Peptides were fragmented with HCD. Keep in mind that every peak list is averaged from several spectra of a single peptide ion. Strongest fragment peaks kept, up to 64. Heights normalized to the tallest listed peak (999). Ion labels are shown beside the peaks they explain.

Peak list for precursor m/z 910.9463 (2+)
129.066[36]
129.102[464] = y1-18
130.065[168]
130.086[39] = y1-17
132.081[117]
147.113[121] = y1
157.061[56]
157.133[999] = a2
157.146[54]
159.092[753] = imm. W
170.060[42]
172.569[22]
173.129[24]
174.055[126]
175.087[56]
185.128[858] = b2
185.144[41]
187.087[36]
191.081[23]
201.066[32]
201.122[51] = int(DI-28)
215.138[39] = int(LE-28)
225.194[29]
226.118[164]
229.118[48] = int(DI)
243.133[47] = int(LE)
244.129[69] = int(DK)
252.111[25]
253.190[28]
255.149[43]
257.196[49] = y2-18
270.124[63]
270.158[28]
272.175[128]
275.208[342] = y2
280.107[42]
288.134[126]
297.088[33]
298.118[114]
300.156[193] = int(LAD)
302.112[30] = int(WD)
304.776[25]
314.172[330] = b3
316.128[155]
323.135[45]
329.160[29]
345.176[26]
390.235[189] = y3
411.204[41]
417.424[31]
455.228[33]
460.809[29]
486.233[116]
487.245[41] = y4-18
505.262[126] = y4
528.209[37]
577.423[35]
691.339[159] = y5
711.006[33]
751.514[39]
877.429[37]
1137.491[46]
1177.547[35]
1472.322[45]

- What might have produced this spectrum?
  1. ALEW[+15.9949]LADIW[+15.9949]WDDKK (0.85)
2. ALEWLADIW[+15.9949]W[+15.9949]DDKK (0.15)
The peaks do not settle the modification site.

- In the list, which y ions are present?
  y1, y2, y3, y4 and y5.

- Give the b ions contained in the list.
  b2 and b3.

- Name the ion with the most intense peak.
  m/z 157.133 is due to a2, that is, the first 2 residues (AL), charge 1+, minus CO.

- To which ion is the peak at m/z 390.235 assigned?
  At m/z 390.235: y3, corresponding to the last 3 residues (DKK), charge 1+.